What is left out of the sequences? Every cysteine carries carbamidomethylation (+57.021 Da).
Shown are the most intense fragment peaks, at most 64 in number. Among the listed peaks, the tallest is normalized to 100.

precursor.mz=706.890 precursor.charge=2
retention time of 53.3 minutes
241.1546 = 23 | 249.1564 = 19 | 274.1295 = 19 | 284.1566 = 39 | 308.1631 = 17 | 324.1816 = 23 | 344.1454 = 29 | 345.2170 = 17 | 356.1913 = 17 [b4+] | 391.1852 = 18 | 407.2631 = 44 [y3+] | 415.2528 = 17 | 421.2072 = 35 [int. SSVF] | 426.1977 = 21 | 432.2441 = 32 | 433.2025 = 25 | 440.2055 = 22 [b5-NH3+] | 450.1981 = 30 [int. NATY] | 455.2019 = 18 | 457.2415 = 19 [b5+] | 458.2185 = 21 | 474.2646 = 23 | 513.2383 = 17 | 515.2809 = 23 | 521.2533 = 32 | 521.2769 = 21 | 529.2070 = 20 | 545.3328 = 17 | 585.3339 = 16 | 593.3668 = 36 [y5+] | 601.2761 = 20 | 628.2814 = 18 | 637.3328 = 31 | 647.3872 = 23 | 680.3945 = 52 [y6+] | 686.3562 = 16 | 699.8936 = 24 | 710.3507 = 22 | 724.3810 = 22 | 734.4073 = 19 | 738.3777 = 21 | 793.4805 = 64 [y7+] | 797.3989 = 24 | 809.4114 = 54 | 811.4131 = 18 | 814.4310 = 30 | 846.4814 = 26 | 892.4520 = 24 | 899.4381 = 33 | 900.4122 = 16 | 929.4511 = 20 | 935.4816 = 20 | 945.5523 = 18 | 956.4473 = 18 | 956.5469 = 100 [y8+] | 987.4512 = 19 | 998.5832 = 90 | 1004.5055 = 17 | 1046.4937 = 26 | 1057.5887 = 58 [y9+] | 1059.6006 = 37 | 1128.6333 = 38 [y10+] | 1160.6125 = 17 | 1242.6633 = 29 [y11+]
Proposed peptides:
* AVNATYISSVFLK (confident, 99%)
PTMs: none
Formula: C66H105N15O19
Calculated mass: 1411.7711 Da
Share of listed intensity explained: 31%
Backbone bonds with an ion: 8 of 12
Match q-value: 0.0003
Measured neutral mass: 1411.765 Da
Residues whose order the peaks leave open: A1-V2, S9-V10, F11-K13

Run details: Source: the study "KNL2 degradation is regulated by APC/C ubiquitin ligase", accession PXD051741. The biological source of the sample is Arabidopsis thaliana. Sample conditions: extract: IgG bead affinity purification, in-gel tryptic digest. Digestion was done with trypsin. MS instrument: maXis.